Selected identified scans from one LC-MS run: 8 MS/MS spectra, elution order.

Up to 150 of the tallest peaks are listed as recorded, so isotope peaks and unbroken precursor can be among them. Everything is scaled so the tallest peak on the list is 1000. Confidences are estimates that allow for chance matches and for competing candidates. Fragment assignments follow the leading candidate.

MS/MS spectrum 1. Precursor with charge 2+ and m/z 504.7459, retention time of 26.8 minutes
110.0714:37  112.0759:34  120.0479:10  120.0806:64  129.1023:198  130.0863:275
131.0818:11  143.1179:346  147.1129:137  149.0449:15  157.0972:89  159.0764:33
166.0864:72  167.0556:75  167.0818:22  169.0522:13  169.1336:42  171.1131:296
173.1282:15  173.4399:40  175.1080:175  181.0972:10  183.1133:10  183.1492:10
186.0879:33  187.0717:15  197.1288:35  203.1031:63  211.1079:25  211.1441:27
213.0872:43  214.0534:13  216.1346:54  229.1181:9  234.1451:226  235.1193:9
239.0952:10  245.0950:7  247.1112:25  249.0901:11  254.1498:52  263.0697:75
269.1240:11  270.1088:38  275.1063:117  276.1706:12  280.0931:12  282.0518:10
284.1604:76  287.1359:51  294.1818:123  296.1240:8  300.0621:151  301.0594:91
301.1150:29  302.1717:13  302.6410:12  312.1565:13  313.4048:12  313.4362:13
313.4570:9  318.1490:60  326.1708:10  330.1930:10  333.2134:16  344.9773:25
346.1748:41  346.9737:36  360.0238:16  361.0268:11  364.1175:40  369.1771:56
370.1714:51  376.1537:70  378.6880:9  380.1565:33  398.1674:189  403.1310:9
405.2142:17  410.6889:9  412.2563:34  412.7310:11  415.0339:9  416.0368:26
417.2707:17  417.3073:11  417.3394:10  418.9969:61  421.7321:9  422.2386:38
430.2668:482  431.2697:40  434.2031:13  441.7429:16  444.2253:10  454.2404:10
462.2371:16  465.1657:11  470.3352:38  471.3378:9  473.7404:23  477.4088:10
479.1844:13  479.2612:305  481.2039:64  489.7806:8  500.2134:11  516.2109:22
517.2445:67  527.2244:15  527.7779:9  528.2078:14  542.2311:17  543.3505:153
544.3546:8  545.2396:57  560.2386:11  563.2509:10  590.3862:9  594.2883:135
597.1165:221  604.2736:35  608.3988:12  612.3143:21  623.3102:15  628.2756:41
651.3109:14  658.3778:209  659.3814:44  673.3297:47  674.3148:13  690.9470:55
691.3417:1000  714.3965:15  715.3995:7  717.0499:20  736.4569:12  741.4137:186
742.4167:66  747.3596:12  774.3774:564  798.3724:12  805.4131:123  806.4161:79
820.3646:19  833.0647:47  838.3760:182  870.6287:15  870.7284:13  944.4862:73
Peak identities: 147.1129: y1+, 294.1818: y2+, 422.2386: y3+, 479.2612: y4+, 594.2883: y5+, 691.3417: y6+, 346.1748: y6++, 838.3760: y7+, 171.1131: b2+, 318.1490: b3+, 129.1023: y1-H2O+, 130.0863: y1-NH3+, 276.1706: y2-H2O+, 405.2142: y3-NH3+, 462.2371: y4-NH3+, 673.3297: y6-H2O+, 674.3148: y6-NH3+, 774.3774: y7-CH4SO+, 820.3646: y7-H2O+, 410.6889: y7-H2O++, 254.1498: b3-CH4SO+, 651.3109: b7-CH4SO+, 143.1179: a2+, 270.1088: PDG internal, 301.1150: DGQ internal, 398.1674: PDGQ internal, 545.2396: PDGQF internal, 120.0806: immonium F
Peptide matches:
1. AVM(ox)PDGQFK	high
Modifications: oxidation on M3
Backbone bonds with an ion: 7 of 8
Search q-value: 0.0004

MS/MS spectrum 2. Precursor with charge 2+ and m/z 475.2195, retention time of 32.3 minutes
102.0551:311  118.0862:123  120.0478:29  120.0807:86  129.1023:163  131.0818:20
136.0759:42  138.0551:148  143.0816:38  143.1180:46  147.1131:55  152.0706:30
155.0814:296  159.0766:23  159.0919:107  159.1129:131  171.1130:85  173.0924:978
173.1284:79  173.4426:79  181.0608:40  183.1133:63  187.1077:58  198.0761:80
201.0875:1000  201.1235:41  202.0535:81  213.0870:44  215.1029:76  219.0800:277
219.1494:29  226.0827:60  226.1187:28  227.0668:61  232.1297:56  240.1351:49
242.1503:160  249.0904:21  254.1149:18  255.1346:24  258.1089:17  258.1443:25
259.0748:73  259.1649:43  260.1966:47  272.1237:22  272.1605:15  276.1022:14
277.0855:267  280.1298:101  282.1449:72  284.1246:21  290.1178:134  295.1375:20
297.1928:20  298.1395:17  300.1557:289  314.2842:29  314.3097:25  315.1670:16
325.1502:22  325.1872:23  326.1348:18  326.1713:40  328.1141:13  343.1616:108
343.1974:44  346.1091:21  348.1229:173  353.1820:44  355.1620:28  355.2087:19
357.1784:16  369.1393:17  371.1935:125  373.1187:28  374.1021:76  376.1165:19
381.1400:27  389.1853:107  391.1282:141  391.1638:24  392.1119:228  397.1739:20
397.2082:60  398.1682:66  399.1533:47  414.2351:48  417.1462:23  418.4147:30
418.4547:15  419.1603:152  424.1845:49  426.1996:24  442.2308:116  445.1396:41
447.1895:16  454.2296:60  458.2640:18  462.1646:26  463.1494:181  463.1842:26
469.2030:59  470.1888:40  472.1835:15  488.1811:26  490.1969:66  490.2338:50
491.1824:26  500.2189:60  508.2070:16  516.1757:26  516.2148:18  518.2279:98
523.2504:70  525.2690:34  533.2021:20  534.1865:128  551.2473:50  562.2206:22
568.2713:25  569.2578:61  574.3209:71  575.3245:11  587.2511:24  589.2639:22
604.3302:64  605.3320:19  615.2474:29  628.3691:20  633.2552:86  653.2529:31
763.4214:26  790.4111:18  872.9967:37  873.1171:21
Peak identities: 118.0862: y1+, 232.1297: y2+, 508.2070: y4+, 201.0875: b2+, 300.1557: b3+, 371.1935: b4+, 442.2308: b5+, 589.2639: b6+, 215.1029: y2-NH3+, 343.1616: y3-H2O+, 490.1969: y4-H2O+, 491.1824: y4-NH3+, 562.2206: y5-NH3+, 633.2552: y6-NH3+, 282.1449: b3-H2O+, 353.1820: b4-H2O+, 525.2690: b6-CH4SO+, 173.0924: a2+, 272.1605: a3+, 343.1974: a4+, 414.2351: a5+, 242.1503: VAA internal, 290.1178: AAM(ox) internal, 348.1229: AM(ox)E internal, 373.1187: M(ox)EN-H2O internal, 389.1853: VAAM(ox) internal, 391.1282: M(ox)EN internal, 419.1603: AAM(ox)E internal, 462.1646: AM(ox)EN internal, 102.0551: immonium E
Peptide matches:
1. AEVAAM(ox)ENV	high
Modifications: oxidation on M6
Backbone bonds with an ion: 7 of 8
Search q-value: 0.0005

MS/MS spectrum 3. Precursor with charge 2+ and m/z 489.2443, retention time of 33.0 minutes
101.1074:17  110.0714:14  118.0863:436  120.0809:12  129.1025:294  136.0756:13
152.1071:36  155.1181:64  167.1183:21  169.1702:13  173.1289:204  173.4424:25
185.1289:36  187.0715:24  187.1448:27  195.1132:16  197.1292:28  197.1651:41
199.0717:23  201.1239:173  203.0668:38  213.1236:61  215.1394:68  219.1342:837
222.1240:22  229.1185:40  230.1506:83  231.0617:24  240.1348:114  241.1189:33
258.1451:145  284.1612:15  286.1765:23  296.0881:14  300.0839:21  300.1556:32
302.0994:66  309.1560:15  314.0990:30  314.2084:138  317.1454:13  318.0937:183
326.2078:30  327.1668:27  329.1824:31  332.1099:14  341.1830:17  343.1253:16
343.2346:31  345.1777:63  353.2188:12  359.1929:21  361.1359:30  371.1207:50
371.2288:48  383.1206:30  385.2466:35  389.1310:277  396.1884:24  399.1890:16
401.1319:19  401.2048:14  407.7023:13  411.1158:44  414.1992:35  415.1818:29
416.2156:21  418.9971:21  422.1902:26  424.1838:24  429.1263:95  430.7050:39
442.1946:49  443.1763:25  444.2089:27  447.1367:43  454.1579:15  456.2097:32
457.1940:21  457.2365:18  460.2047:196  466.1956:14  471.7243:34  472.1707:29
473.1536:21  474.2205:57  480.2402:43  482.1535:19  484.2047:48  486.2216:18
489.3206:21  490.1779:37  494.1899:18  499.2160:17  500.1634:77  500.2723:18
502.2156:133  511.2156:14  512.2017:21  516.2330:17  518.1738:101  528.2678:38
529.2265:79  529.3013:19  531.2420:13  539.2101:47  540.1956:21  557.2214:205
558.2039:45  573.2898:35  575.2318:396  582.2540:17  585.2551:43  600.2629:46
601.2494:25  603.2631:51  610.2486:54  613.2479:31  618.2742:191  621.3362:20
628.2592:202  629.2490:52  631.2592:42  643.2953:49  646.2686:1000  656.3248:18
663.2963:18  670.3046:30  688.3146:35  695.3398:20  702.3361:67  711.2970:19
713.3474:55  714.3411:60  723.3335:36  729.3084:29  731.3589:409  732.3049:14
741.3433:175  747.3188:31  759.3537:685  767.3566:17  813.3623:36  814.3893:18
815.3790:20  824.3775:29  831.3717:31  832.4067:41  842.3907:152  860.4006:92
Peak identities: 118.0863: y1+, 219.1342: y2+, 258.1451: b2+, 345.1777: b3+, 460.2047: b4+, 575.2318: b5+, 646.2686: b6+, 759.3537: b7+, 860.4006: b8+, 430.7050: b8++, 201.1239: y2-H2O+, 314.2084: y3-H2O+, 385.2466: y4-H2O+, 500.2723: y5-H2O+, 702.3361: y7-H2O+, 831.3717: y8-H2O+, 240.1348: b2-H2O+, 241.1189: b2-NH3+, 327.1668: b3-H2O+, 442.1946: b4-H2O+, 443.1763: b4-NH3+, 557.2214: b5-H2O+, 558.2039: b5-NH3+, 628.2592: b6-H2O+, 741.3433: b7-H2O+, 842.3907: b8-H2O+, 422.1902: b8-NH3++, 101.1074: a1+, 230.1506: a2+, 618.2742: a6+, 731.3589: a7+, 832.4067: a8+, 480.2402: parent-H2O++, 185.1289: AL internal, 187.0715: DA internal, 187.1448: LT-CO internal, 197.1292: LT-H2O internal, 203.0668: SD internal, 215.1394: LT internal, 231.0617: DD internal, 286.1765: ALT internal, 300.0839: SDD-H2O internal, 300.1556: DAL internal, 302.0994: DDA internal, 314.0990: ESD-H2O internal, 318.0937: SDD internal, 332.1099: ESD internal, 389.1310: SDDA internal, 401.2048: DALT internal, 415.1818: DDAL internal, 447.1367: ESDD internal
Peptide matches:
1. KESDDALTV	high
Modifications: none
Backbone bonds with an ion: 7 of 8
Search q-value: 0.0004

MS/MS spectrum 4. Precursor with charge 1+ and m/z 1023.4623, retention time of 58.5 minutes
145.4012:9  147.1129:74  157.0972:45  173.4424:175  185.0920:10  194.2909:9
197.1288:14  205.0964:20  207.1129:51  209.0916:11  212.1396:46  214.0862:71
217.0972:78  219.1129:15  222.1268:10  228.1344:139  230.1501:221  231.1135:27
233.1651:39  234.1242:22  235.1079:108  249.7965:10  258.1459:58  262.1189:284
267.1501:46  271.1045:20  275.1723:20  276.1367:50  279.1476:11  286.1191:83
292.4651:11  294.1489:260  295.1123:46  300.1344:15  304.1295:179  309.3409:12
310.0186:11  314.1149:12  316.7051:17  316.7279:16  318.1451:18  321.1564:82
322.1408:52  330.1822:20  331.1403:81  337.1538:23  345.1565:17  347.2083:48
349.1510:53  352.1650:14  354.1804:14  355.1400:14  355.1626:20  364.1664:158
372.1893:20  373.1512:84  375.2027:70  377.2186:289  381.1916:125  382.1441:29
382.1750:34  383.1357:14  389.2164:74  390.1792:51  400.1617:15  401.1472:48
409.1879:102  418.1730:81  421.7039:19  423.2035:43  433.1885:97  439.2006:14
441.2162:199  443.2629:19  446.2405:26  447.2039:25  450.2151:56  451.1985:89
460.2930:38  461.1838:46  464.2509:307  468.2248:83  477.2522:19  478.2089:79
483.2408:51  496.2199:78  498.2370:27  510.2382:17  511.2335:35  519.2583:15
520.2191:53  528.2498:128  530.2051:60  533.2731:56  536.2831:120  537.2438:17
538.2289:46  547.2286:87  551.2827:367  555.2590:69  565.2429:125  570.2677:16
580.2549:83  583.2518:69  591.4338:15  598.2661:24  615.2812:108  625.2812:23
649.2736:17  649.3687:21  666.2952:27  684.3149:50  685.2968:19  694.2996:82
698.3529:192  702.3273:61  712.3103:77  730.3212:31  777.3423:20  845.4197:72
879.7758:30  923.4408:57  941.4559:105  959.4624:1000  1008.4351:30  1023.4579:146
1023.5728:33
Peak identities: 147.1129: y1+, 294.1489: y2+, 441.2162: y3+, 528.2498: y4+, 615.2812: y5+, 262.1189: b3+, 409.1879: b4+, 496.2199: b5+, 583.2518: b6+, 730.3212: b7+, 230.1501: y2-CH4SO+, 276.1367: y2-H2O+, 377.2186: y3-CH4SO+, 423.2035: y3-H2O+, 464.2509: y4-CH4SO+, 510.2382: y4-H2O+, 551.2827: y5-CH4SO+, 698.3529: y6-CH4SO+, 845.4197: y7-CH4SO+, 478.2089: b5-H2O+, 565.2429: b6-H2O+, 712.3103: b7-H2O+, 234.1242: a3+, 381.1916: a4+, 468.2248: a5+, 555.2590: a6+, 702.3273: a7+, 959.4624: parent-CH4SO+, 1023.4579: parent+
Peptide matches:
1. GGFFSSFM(ox)K	fairly high
Modifications: oxidation on M8
Backbone bonds with an ion: 6 of 8
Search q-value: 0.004
Likely interfering peptide: GVAFIFNQK (1+), giving 157.0972: b2+, 228.1344: b3+, 275.1723: y2+, 375.2027: b4+, 389.2164: y3+, 536.2831: y4+, 649.3687: y5+

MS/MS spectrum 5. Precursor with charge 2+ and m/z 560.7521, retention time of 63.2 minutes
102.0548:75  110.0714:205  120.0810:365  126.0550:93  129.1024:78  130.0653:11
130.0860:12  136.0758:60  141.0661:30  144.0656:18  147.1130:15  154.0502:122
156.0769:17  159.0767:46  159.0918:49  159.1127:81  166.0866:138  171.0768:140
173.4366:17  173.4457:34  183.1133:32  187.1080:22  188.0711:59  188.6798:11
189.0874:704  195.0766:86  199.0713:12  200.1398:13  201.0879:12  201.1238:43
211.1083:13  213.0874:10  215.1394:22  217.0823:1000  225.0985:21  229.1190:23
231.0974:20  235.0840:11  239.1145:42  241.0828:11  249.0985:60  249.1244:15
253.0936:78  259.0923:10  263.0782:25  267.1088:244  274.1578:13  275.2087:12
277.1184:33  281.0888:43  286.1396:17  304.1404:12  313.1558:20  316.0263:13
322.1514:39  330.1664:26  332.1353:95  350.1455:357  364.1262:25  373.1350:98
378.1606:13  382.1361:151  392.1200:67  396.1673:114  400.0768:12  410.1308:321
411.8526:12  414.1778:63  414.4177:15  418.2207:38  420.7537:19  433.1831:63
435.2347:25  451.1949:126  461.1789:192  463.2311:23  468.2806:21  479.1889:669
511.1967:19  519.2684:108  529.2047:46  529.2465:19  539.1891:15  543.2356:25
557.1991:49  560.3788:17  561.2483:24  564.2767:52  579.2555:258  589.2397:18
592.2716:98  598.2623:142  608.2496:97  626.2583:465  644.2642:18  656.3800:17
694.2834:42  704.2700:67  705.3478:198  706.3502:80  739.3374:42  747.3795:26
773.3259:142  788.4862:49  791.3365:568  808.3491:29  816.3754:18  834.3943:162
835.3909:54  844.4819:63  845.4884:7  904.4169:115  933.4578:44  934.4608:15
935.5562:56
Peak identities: 166.0866: y1+, 313.1558: y2+, 579.2555: y4+, 694.2834: y5+, 791.3365: y6+, 904.4169: y7+, 217.0823: b2+, 330.1664: b3+, 808.3491: b7+, 561.2483: y4-H2O+, 773.3259: y6-H2O+, 199.0713: b2-H2O+, 189.0874: a2+, 350.1455: PDH internal, 364.1262: DHE-H2O internal, 382.1361: DHE internal, 396.1673: HEF-H2O internal, 414.1778: HEF internal, 463.2311: IPDH internal, 479.1889: PDHE internal, 529.2047: DHEF internal, 626.2583: PDHEF internal, 102.0548: immonium E, 110.0714: immonium H, 120.0810: immonium F
Peptide matches:
1. SEIPDHEFF	high
Modifications: none
Backbone bonds with an ion: 6 of 8
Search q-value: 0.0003

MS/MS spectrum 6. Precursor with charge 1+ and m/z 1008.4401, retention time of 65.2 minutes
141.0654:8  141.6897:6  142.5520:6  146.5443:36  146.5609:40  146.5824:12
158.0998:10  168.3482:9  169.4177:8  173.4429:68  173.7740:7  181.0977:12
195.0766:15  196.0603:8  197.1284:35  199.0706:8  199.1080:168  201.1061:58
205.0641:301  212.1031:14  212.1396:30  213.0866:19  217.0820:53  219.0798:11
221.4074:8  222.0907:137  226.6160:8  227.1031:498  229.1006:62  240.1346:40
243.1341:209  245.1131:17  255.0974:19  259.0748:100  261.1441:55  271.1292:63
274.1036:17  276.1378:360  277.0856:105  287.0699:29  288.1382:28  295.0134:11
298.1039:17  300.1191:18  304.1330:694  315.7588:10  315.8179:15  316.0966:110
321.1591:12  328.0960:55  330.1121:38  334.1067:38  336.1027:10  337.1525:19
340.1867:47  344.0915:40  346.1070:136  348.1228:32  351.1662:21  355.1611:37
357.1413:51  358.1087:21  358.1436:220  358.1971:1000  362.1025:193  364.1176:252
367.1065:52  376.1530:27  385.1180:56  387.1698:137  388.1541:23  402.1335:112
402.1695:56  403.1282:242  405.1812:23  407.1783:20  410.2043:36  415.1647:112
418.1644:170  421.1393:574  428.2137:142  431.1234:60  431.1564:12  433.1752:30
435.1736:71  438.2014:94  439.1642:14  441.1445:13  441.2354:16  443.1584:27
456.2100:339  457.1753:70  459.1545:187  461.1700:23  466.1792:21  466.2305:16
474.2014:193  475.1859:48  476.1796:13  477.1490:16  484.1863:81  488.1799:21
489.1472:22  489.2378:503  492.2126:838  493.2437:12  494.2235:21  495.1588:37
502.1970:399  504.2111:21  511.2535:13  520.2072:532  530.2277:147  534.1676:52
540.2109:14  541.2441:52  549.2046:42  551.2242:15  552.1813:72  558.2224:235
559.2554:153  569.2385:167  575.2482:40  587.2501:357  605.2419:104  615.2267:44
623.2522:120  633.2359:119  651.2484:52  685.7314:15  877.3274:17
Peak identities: 261.1441: y2+, 358.1971: y3+, 489.2378: y4+, 217.0820: b2+, 364.1176: b3+, 421.1393: b4+, 520.2072: b5+, 651.2484: b6+, 243.1341: y2-H2O+, 340.1867: y3-H2O+, 300.1191: b3-CH4SO+, 357.1413: b4-CH4SO+, 403.1282: b4-H2O+, 456.2100: b5-CH4SO+, 502.1970: b5-H2O+, 587.2501: b6-CH4SO+, 633.2359: b6-H2O+, 492.2126: a5+, 623.2522: a6+, 288.1382: GVM internal, 304.1330: M(ox)GV internal, 316.0966: EM(ox)G-H2O internal, 334.1067: EM(ox)G internal, 358.1436: MPE internal, 433.1752: EM(ox)GV internal, 435.1736: M(ox)GVM internal
Peptide matches:
1. SEM(ox)GVMPEI	high
Modifications: oxidation on M3
Backbone bonds with an ion: 6 of 8
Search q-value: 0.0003

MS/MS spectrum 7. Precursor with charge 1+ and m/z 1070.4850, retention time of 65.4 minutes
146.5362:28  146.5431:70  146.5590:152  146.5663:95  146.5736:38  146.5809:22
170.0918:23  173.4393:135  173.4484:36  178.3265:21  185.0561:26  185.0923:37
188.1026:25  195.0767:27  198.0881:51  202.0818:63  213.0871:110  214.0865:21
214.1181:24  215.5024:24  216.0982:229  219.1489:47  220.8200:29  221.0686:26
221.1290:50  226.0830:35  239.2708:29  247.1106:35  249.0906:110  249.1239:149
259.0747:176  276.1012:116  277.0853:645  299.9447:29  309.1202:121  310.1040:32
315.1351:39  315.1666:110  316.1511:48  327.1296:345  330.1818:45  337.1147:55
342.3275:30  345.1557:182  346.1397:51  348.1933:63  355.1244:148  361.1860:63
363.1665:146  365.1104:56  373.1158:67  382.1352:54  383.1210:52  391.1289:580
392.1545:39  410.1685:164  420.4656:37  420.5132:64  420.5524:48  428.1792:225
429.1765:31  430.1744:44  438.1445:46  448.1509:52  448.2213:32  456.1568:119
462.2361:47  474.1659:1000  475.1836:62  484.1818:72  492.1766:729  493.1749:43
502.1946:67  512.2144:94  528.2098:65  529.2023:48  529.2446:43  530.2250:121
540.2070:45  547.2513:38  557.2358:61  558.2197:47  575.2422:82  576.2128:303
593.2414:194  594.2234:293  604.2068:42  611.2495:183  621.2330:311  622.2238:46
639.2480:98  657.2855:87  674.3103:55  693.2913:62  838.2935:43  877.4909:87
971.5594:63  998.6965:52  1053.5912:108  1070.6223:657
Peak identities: 277.0853: b2+, 391.1289: b3+, 492.1766: b4+, 639.2480: b5+, 315.1666: y3-H2O+, 213.0871: b2-CH4SO+, 327.1296: b3-CH4SO+, 428.1792: b4-CH4SO+, 474.1659: b4-H2O+, 575.2422: b5-CH4SO+, 621.2330: b5-H2O+, 622.2238: b5-NH3+, 674.3103: b6-CH4SO+, 249.0906: a2+, 611.2495: a5+, 330.1818: TFV-H2O internal, 345.1557: NTF-H2O internal, 348.1933: TFV internal, 361.1860: FVN internal, 363.1665: NTF internal, 448.2213: FVNS internal, 462.2361: NTFV internal
Peptide matches:
1. M(ox)ENTFVNSL	high
Modifications: oxidation on M1
Backbone bonds with an ion: 4 of 8
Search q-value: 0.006

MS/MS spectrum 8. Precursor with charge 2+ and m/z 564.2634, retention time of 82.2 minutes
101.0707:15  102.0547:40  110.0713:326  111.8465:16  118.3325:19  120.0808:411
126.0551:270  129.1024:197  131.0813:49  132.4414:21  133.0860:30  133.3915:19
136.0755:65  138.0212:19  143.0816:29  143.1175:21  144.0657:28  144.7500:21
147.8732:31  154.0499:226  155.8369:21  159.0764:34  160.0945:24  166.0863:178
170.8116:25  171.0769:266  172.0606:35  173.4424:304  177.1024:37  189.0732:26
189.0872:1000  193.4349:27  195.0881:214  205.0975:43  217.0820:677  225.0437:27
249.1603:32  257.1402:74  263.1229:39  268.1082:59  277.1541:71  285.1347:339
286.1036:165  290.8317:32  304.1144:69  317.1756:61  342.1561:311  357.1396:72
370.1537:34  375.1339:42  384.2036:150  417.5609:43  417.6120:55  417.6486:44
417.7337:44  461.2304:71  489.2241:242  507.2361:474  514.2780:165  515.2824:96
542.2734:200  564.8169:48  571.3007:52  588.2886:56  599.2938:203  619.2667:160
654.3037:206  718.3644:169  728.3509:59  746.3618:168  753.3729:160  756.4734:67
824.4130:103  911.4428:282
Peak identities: 166.0863: y1+, 507.2361: y4+, 654.3037: y5+, 753.3729: y6+, 824.4130: y7+, 911.4428: y8+, 217.0820: b2+, 304.1144: b3+, 489.2241: y4-H2O+, 286.1036: b3-H2O+, 357.1396: b4-H2O+, 189.0872: a2+, 131.0813: SA-CO internal, 159.0764: SA internal, 177.1024: GF-CO internal, 195.0881: HG internal, 205.0975: GF internal, 257.1402: FH-CO internal, 285.1347: FH internal, 342.1561: FHG internal, 384.2036: VFH internal, 102.0547: immonium E, 110.0713: immonium H, 120.0808: immonium F
Peptide matches:
1. SESAVFHGFF	high
Modifications: none
Backbone bonds with an ion: 6 of 9
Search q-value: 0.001

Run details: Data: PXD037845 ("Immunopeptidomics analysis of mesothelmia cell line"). The sample is from Homo sapiens. Protease digestion: not performed. Which instrument? Orbitrap Fusion.